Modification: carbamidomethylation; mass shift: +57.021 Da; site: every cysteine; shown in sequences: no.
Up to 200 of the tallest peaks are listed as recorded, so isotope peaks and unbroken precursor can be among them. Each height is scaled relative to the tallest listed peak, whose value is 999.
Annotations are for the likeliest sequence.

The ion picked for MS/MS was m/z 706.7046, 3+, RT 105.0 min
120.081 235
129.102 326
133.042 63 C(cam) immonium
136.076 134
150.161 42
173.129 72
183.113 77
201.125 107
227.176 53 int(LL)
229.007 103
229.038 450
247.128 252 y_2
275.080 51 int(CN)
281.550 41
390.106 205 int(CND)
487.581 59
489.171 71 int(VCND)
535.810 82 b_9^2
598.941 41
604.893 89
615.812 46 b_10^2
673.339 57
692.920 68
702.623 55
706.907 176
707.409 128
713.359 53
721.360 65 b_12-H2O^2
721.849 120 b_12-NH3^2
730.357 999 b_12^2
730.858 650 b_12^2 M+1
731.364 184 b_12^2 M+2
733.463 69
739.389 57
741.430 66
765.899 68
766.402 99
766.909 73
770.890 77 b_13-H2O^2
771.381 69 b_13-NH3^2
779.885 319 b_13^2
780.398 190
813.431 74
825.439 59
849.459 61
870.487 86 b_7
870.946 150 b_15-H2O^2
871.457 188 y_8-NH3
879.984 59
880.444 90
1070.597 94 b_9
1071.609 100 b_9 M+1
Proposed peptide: KIEKELETVCNDVLSLLD
Chance of being right: 90%
Theoretical neutral mass: 2117.0926 Da; Backbone bonds with an ion: 6 of 17; Protein match: 14-3-3 protein eta (YWHAH, Q04917); Position in protein: 88-105; Observed mass: 2117.092 Da

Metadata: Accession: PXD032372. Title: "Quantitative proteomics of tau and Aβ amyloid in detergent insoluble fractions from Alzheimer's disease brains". organism=Homo sapiens. Enzyme used for proteolysis: Lys-N. Acquisition details: instrument Orbitrap Eclipse, fragmentation HCD.